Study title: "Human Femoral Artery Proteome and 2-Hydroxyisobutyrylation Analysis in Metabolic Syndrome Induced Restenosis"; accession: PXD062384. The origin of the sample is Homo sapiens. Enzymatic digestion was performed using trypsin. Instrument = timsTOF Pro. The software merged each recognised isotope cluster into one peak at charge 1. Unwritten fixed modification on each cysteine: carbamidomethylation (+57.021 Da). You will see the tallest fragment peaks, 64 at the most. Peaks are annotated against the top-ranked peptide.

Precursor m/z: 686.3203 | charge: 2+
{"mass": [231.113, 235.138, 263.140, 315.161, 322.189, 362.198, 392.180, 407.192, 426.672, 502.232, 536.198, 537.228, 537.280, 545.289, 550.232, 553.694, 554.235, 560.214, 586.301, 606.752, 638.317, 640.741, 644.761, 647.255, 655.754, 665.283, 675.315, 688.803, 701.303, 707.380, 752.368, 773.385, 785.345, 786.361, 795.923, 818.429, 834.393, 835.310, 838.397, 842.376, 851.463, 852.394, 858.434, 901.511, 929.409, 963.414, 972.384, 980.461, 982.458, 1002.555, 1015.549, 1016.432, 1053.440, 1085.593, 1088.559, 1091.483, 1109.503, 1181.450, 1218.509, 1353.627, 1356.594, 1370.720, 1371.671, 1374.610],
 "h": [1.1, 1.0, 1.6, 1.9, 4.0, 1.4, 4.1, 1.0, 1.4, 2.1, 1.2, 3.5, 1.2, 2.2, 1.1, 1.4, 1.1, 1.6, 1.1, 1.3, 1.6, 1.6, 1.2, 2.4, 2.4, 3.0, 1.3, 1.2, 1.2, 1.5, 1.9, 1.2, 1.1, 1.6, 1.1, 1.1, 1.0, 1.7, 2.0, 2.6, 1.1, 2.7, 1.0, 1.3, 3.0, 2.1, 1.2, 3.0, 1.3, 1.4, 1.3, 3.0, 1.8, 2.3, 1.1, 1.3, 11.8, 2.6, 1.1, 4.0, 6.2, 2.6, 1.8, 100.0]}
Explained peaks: 407.192 y3 | 852.394 y7 | 980.461 y8 | 1109.503 y9 | 263.140 b2 | 392.180 b3 | 834.393 b7 | 963.414 y8-NH3 | 1091.483 y9-H2O | 502.232 b4-H2O
Proposed sequence: YVEQSNLMMEK (prob. 0.90)
Error: +3.7 ppm | Bond coverage: 5 of 10 | Species: Homo sapiens | Residues whose order the peaks leave open: Y1-V2, S5-L7, M9-K11